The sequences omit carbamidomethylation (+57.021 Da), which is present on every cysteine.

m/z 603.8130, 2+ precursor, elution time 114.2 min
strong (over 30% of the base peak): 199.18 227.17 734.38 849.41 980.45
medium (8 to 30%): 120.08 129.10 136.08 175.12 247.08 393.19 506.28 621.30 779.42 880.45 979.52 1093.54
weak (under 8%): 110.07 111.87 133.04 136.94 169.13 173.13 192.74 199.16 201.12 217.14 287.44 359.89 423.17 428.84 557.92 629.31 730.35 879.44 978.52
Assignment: LLMDLDISMR
Conf.: high
Mods: none
Error: -2.8 ppm
Share of listed intensity explained: 68%
Cleavages seen: 8 of 9
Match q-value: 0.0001
Protein match: Dual specificity mitogen-activated protein kinase kinase 6 (MAP2K6, P52564)
Observed mass: 1205.611 Da
Labelled peaks:
- y8, 980.45
- a2, 199.18
- y7, 849.41
- b2, 227.17
- y6, 734.38
- y5, 621.30
- y4, 506.28
- y9, 1093.54
- y3, 393.19
- y1, 175.12
- int. MD, 247.08
- int. IS, 201.12
- int. IS-CO, 173.13

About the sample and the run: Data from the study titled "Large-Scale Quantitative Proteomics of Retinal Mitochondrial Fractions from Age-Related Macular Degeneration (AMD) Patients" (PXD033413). Organism: Homo sapiens. The sample: material: retinal pigment epithelium, organelle-enriched fraction; clinical group: early AMD (Minnesota Grading System stage 2). Digestion: trypsin. Data acquired on Orbitrap Fusion Lumos.